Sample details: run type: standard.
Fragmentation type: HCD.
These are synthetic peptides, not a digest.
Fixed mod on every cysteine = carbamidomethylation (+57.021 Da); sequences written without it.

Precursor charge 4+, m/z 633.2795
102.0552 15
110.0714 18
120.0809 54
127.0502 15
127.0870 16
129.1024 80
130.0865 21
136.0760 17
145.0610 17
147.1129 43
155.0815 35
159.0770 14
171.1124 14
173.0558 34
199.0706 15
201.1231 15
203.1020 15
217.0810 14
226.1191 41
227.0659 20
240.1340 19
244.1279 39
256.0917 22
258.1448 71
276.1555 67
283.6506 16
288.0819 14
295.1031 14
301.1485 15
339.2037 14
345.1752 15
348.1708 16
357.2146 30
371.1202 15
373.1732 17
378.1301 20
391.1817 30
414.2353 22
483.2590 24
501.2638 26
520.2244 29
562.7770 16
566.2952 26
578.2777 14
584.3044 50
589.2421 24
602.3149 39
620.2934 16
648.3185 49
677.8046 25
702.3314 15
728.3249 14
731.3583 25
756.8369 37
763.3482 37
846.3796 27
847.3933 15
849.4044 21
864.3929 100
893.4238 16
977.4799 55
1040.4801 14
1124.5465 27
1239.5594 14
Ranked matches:
1. KDLGSTEDGDGTDDFLTDKEDEK	0.99
Formula: C103H160N26O48
Precursor mass error: +0.4 ppm
Matched intensity: 77%
Bonds covered: 20 of 22
Neutral mass: 2529.089 Da
Residues whose order the peaks leave open: K1-D2, G9-D10
Assignments: imm. E at 102.0552, imm. F at 120.0809, int. GS-18 at 127.0502, y1-18 at 129.1024, y1-17 at 130.0865, int. GS at 145.0610, y1 at 147.1129, int. GT at 159.0770, int. LG at 171.1124, int. DG at 173.0558, int. TD-18 at 199.0706, int. TD at 217.0810, b2-18 at 226.1191, b2 at 244.1279, y2-18 at 258.1448, y2 at 276.1555, int. DGD at 288.0819, b3-18 at 339.2037, int. TDK at 345.1752, b3 at 357.2146, y3-18 at 373.1732, int. DDF at 378.1301, y3 at 391.1817, b4 at 414.2353, b5-18 at 483.2590, b5 at 501.2638, y4 at 520.2244, y9^2 at 562.7770, b6-18 at 584.3044, b6 at 602.3149, y10^2 at 620.2934, y5 at 648.3185, y11^2 at 677.8046, y12^2 at 728.3249, b7 at 731.3583, y13^2 at 756.8369, y6 at 763.3482, b8 at 846.3796, y7 at 864.3929, y8 at 977.4799, y9 at 1124.5465, y10 at 1239.5594